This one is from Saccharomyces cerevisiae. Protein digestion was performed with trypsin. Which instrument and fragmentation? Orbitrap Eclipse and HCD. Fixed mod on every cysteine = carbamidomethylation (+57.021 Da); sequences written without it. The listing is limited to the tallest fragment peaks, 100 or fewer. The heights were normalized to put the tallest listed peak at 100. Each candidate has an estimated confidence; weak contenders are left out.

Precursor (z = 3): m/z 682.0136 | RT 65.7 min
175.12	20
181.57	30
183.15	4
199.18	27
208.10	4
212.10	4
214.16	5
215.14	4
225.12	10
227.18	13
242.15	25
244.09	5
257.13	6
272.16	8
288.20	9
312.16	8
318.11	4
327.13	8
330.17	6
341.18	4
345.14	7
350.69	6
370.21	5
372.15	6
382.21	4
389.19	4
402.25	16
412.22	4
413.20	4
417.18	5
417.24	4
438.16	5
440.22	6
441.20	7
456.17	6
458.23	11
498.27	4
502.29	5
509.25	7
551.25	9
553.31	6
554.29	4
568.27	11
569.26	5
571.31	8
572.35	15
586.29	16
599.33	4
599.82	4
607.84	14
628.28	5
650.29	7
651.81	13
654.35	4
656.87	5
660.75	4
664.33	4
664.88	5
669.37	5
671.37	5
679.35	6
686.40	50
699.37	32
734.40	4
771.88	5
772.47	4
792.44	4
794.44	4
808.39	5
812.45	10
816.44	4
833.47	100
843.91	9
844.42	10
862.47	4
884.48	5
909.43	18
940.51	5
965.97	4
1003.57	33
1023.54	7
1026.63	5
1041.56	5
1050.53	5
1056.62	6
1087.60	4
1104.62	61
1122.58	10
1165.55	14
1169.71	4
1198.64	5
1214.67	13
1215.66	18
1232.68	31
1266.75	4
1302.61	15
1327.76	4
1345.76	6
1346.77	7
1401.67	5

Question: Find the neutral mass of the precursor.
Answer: Neutral mass = 3 × (m/z − 1.00728) = 2043.019 Da.

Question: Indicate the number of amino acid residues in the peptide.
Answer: 17 amino acid residues.

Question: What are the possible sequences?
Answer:
- LLMADVVHDEELK[Acetyl]YNGR 99%

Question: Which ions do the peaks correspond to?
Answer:
mz,ion
199.18,a2
175.12,y1
909.43,y15(2+)
1302.61,y10
1165.55,y9
227.18,b2
651.81,y10(2+)
844.42,y14(2+)+i
843.91,y14(2+)
509.25,y4
679.35,y5
1050.53,y8
1401.67,y11
808.39,y13(2+)
965.97,y16(2+)
792.44,y6

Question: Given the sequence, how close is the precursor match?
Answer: +4.6 ppm, based on a calculated m/z of 682.0105.

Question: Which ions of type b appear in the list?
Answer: b2.